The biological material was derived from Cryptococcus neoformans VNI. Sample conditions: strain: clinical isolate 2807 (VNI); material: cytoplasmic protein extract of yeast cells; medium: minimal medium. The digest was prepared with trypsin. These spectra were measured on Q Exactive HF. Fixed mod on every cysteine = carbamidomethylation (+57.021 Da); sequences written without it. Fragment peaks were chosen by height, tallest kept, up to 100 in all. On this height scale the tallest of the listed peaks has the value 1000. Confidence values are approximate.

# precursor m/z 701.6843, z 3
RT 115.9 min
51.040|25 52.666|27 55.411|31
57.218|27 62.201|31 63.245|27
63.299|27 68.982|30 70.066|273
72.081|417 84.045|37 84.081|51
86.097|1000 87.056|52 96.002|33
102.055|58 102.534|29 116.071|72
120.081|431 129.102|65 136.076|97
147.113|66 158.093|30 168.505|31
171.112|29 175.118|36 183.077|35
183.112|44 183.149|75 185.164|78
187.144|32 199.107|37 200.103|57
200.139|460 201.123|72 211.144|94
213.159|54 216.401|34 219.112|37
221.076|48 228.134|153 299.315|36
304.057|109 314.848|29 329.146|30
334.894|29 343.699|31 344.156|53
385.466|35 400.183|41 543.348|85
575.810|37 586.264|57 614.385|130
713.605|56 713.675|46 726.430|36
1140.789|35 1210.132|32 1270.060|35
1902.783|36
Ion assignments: Imm-P (70.066) | Imm-V (72.081) | Imm-E-H2O (84.045) | Imm-K-NH3 (84.081) | Imm-L/I (86.097) | Imm-E (102.055) | Imm-F (120.081) | y1-H2O (129.102) | y1 (147.113) | b2-NH3 (183.077) | internal VT-H2O (183.112) | b2 (200.103) | internal VT (201.123) | internal AF (219.112) | b3 (329.146) | b4 (400.183) | y5 (543.348) | b5 (586.264) | y6 (614.385)
ID: AQEAWAADAFADEIAPVTVK (90%)
PTMs: none
Chemical formula: C95H143N23O31
Precursor error: -0.5 ppm
Share of listed intensity explained: 56%
Cleavages seen: 7 of 19
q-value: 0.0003
Protein's organism: Cryptococcus neoformans
Measured neutral mass: 2102.031 Da